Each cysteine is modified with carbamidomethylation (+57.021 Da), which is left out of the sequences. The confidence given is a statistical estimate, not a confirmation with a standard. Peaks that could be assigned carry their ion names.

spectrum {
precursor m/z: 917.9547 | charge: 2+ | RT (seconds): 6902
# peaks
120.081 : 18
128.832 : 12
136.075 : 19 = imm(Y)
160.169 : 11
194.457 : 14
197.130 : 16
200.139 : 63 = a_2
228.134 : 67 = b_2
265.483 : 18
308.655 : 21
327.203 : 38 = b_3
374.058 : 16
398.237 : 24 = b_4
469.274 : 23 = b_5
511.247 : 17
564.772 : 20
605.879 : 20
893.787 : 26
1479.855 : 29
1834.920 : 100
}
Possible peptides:
#1 NIVAAGLADQCEVQLAY (strong, 85%)
Elemental formula: C79H127N21O27S
Mass error: +1.0 ppm
Explained intensity: 41%
Bond coverage: 4 of 16
Measured neutral mass: 1833.895 Da
Order taken from the database: N1-I2, G6-Y17

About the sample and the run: Organism of origin: Staphylococcus aureus. The proteins underwent trypsin digestion. Spectrometer: Orbitrap Fusion Lumos.